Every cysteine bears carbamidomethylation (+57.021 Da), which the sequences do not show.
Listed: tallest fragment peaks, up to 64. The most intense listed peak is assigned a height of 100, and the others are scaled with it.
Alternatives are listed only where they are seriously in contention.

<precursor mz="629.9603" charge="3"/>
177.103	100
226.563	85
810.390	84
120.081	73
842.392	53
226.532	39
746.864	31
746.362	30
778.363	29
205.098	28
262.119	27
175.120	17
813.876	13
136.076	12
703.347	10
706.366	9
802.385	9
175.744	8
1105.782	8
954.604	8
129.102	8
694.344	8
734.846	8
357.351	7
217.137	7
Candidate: GFGASNTEGRDVVEM(+15.99)FR 90%
Modified residues: oxidation on M15 | Molecular formula: C79H122N24O28S | Error: +0.5 ppm | Intensity explained: 69% | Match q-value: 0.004 | Protein match: Phosphotransferase (FOMPIDRAFT_1023050, S8EAM8) | Residues: 195-211 | Precursor neutral mass: 1886.859 Da | Order taken from the database: G1-F2, N6-F16
Fragment assignments:
175.120 → y1
734.846 → y12++
778.363 → y13++
813.876 → y14++
842.392 → y15++
205.098 → b2
262.119 → b3
746.362 → y13-CH4SO++
810.390 → y15-CH4SO++
177.103 → a2
120.081 → immonium F
746.864 → y13-CH4SO++ isotope

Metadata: Sampled organism(s): Fomitopsis pinicola. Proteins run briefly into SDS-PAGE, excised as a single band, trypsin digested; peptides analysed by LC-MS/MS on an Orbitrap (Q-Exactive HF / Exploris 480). Enzymatic digestion was performed using trypsin. The instrument was Orbitrap Exploris 480.